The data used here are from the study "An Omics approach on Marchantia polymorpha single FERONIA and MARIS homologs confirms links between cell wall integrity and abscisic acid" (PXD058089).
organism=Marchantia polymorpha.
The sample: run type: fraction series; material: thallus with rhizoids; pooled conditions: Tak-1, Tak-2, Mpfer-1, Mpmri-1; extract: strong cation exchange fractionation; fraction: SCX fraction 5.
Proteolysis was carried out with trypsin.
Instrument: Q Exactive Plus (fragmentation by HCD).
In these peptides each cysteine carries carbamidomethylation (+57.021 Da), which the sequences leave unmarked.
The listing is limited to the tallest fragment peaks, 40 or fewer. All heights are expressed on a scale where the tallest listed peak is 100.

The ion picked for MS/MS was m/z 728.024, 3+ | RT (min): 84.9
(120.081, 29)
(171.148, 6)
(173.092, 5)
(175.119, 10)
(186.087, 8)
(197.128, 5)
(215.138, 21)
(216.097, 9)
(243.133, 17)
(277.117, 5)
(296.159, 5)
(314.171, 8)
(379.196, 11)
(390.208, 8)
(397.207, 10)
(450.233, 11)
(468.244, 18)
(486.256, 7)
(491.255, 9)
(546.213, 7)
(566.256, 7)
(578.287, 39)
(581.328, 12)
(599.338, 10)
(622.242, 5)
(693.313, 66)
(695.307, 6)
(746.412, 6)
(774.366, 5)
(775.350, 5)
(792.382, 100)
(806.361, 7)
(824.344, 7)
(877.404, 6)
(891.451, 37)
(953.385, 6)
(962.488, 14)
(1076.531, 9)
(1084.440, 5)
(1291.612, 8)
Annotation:
m/z 175.12: y1
m/z 390.21: y3
m/z 491.26: y4
m/z 578.29: y5
m/z 693.31: y6
m/z 792.38: y7
m/z 891.45: y8
m/z 962.49: y9
m/z 1076.53: y10
m/z 243.13: b2
m/z 314.17: b3
m/z 486.26: b5
m/z 599.34: b6
m/z 746.41: b7
m/z 1291.61: b13
m/z 774.37: y7-H2O
m/z 775.35: y7-NH3
m/z 296.16: b3-H2O
m/z 397.21: b4-H2O
m/z 468.24: b5-H2O
m/z 581.33: b6-H2O
m/z 215.14: a2
m/z 173.09: AT internal
m/z 186.09: AN internal
m/z 216.10: SQ internal
m/z 120.08: Imm-F
Best match: ELATALFSSDANAVVDSTSQR
Posterior probability: 99%
PTMs: none
Formula: C91H148N26O36
Theoretical neutral mass: 2181.0550 Da
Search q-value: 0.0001
From protein: Conserved oligomeric Golgi complex subunit 6 (AXG93_3873s1100, A0A176VJL8)
Taxon: Marchantia polymorpha
Observed mass: 2181.050 Da
Order not fixed by the main ion series: E1-L2, T4-A5, S8-A11, S19-Q20